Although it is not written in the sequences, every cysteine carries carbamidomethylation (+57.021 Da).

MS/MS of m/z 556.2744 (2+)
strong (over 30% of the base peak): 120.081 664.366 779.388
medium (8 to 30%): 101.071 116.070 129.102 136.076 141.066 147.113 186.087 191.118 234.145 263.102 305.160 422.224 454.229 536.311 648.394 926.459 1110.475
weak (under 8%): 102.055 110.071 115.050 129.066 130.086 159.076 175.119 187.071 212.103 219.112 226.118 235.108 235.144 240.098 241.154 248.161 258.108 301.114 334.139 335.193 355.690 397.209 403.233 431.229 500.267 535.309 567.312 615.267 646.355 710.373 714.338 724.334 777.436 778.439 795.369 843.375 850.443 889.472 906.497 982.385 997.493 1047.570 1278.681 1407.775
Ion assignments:
147.113 → y1
234.145 → y2
397.209 → y3
454.229 → y4
567.312 → y5
664.366 → y6
779.388 → y7
926.459 → y8
997.493 → y9
115.050 → b2
186.087 → b3
129.102 → y1-H2O
130.086 → y1-NH3
646.355 → y6-H2O
101.071 → int GA-CO
129.066 → int GA
191.118 → int AF-CO
219.112 → int AF
235.108 → int FD-CO
263.102 → int FD
334.139 → int AFD
431.229 → int PLGY
120.081 → Imm-F
136.076 → Imm-Y
Call: GGAFDPLGYSK - confident, 99%
Modified residues: none
Formula: C51H74N12O16
Backbone bonds with an ion: 9 of 10
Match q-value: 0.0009
Cleavage: one end was not made by the enzyme
Residues whose order the peaks leave open: none

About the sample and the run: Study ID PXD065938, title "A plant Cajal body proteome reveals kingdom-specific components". Sample species: Nicotiana benthamiana. Recorded for this sample: material: leaf nuclear fractions and isolated Cajal bodies; extract: fluorescence-activated sorted nuclei and particles, crosslink reversed; method: label-free, Orbitrap Exploris 480, top20 HCD; pooled peak list. Enzyme: trypsin. Processing: isotope clusters collapsed and converted to charge 1; other peaks left as measured.